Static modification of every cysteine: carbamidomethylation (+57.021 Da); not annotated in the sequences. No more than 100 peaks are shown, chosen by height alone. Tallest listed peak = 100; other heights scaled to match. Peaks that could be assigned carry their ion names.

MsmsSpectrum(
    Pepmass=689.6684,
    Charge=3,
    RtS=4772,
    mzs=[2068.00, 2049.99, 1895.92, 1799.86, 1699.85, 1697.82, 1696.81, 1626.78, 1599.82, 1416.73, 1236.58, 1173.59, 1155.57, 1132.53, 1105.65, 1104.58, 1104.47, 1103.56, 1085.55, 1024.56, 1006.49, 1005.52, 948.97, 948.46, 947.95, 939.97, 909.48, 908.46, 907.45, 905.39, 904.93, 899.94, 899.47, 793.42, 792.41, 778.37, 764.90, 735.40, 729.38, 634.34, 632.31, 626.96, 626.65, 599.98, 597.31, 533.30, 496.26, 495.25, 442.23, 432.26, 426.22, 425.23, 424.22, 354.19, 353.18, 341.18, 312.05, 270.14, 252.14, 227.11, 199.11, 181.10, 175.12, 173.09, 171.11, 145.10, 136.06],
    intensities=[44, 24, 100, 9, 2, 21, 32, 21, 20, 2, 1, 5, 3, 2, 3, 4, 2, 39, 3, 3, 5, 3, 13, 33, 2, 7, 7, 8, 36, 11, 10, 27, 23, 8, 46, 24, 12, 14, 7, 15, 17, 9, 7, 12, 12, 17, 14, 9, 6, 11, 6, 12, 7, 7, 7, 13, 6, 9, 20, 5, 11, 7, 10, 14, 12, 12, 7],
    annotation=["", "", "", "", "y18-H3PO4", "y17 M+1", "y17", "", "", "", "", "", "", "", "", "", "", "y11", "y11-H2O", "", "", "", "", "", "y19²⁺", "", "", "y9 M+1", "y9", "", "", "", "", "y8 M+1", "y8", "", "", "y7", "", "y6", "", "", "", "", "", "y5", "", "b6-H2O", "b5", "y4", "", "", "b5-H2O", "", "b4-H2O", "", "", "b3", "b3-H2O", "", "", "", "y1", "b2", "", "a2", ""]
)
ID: ATPTAAGARS(+79.97)PVDGTTTGTVR
Confidence: probable
Mods: phosphorylation on S10 | Precursor mass error: +1.9 ppm | Neutral mass: 2065.983 Da | Stretches of unproven order: A1-T2, A6-S10, P11-V12, G18-V20

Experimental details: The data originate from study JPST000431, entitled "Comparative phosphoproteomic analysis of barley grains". The sample: organism: Hordeum vulgare; material: seed embryo; extract: phosphopeptide enrichment (HAMMOC). The protein sample was treated with trypsin for digestion. Instrument: TripleTOF 5600.